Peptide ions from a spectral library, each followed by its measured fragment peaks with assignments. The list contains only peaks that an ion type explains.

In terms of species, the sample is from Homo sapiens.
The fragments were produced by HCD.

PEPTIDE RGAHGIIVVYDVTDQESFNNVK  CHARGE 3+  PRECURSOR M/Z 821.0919
129.102 81 y(1)-H2O
130.086 139 y(1)-NH3
136.075 375 imm. Y
147.112 253 y(1)
199.143 55 internal-VV
201.123 53 internal-VT
229.091 51 internal-NN
246.181 105 y(2)
279.097 223 internal-YD
316.148 68 internal-DVT
345.140 72 internal-TDQ
360.224 109 y(3)
378.167 236 internal-VYD
402.753 108 b(8)++
452.286 261 b(9)++
474.265 347 y(4)
591.331 288 b(11)++
592.342 241 b(6)
621.335 296 y(5)
691.388 121 b(13)++
705.430 299 b(7)
708.364 574 y(6)
804.496 692 b(8)
837.397 408 y(7)
903.565 999 b(9)
948.437 248 y(8)-NH3
965.465 381 y(8)
1066.627 80 b(10)
1080.488 408 y(9)
1181.526 554 y(10)
Probability: 90%

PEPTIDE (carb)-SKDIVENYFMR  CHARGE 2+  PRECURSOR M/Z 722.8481
102.056 61 imm. E
104.053 40 imm. M
120.081 412 imm. F
136.076 478 imm. Y
175.119 309 y(1)
201.123 436 internal-DI-CO
229.118 127 internal-DI
241.131 42 b(2)-H2O
242.112 336 b(2)-NH3
259.139 402 b(2)
306.160 54 y(2)
357.140 870 b(3)-NH3
374.167 563 b(3)
453.226 200 y(3)
459.256 78 a(4)
470.226 73 b(4)-NH3
487.250 55 b(4)
616.287 63 y(4)
730.328 434 y(5)
859.374 890 y(6)
941.414 43 y(7)-NH3
958.444 999 y(7)
1071.534 356 y(8)
1186.556 850 y(9)
Probability: 99%